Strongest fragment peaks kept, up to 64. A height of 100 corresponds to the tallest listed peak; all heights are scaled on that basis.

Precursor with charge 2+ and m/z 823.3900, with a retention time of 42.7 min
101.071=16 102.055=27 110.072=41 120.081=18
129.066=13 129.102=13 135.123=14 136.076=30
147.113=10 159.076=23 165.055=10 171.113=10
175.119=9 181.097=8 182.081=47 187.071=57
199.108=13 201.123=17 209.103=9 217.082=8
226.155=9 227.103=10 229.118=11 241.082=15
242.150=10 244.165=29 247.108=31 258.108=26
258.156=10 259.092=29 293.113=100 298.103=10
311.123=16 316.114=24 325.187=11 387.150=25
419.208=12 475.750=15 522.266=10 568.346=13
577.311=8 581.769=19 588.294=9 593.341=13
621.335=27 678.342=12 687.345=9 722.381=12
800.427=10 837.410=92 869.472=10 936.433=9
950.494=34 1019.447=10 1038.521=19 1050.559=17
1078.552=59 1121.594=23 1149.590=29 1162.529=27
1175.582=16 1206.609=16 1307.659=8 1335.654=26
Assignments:
m/z 101.071: imm(Q)
m/z 102.055: imm(E)
m/z 129.066: int. AG
m/z 136.076: imm(Y)
m/z 159.076: int. GE-CO
m/z 182.081: y(1)
m/z 187.071: int. GE
m/z 201.123: int. TV
m/z 217.082: int. TD
m/z 229.118: int. DL
m/z 241.082: int. EE-H2O
m/z 242.150: int. LQ
m/z 258.108: int. AGE
m/z 258.156: b(2)
m/z 259.092: int. EE
m/z 293.113: y(2)-H2O
m/z 298.103: int. GEE-H2O
m/z 311.123: y(2)
m/z 316.114: int. GEE
m/z 387.150: int. AGEE
m/z 419.208: b(7)(2+)
m/z 475.750: b(8)(2+)
m/z 522.266: b(4)
m/z 593.341: a(5)
m/z 621.335: b(5)
m/z 722.381: b(6)
m/z 837.410: b(7)
m/z 950.494: b(8)
m/z 1050.559: a(9)
m/z 1078.552: b(9)
m/z 1121.594: a(10)
m/z 1149.590: b(10)
m/z 1206.609: b(11)
m/z 1307.659: a(12)
m/z 1335.654: b(12)
Peptide call: TRYTVTDLQAGEEY (high)
Chemical formula: C71H108N18O27 | Error: +1.4 ppm | Explained intensity: 69% | Bonds covered: 11 of 13 | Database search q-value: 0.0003 | Protein: Titin (Ttn, A2ASS6) | Protein's organism: Mus musculus | Measured neutral mass: 1644.765 Da | Peptide ends: one end was not made by the enzyme | Order not shown by the fragments: T1-R2, Y3-T4

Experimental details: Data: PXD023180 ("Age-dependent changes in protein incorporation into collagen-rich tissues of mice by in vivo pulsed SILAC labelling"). The sample comes from Mus musculus. Sample conditions: treatment: pulsed SILAC heavy lysine diet. Enzyme used for proteolysis: trypsin. The experiment used HCD for fragmentation.